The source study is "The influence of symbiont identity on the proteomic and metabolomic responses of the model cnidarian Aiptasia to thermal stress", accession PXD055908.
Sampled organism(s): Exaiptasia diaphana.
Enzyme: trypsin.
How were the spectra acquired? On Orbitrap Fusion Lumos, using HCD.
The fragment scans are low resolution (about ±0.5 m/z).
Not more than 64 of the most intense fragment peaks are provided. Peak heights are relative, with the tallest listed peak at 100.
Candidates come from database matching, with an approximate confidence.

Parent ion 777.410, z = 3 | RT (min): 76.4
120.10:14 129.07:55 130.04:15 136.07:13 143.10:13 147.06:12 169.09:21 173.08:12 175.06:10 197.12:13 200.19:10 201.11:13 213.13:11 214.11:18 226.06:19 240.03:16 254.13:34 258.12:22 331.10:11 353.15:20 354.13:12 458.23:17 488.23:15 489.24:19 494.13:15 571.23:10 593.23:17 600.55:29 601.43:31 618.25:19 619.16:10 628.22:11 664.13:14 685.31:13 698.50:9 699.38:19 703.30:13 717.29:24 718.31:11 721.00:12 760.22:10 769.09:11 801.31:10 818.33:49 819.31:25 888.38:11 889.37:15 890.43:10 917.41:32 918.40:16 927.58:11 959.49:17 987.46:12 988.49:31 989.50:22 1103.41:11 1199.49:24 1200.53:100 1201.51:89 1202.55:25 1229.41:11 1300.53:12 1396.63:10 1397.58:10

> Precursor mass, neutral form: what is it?
By the relation M = (m/z − 1.00728) × 3, M is 2329.208 Da.

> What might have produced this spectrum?
EKSLLQNEGDDLAVTVETLQK
Estimated confidence: 99%

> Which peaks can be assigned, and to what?
129.07 y(1)-H2O+ | 818.33 y(7)+ | 917.41 y(8)+ | 988.49 y(9)+ | 819.31 y(7)+ M+1 | 717.29 y(6)+ | 258.12 b(2)+ | 989.50 y(9)+ M+1 | 489.24 y(4)+ | 618.25 y(5)+ | 699.38 b(6)+ | 458.23 b(4)+ | 240.03 b(2)-H2O+ | 918.40 y(8)+ M+1 | 173.08 b(3)++ | 147.06 y(1)+ | 718.31 y(6)+ M+1 | 1229.41 b(11)+ | 571.23 b(5)+ | 1396.63 b(13)-NH3+ | 619.16 y(5)+ M+1 | 1397.58 b(13)-NH3+ M+1 | 698.50 b(13)-H2O++

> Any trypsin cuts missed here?
Uncut after K2; total 1.

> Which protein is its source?
Myosin heavy chain (A0A913XA98), residues 1206 to 1226 (other genes whose proteins hold it: 1).

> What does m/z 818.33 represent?
m/z 818.33, ion y(7)+, the last 7 residues (TVETLQK), charge 1+.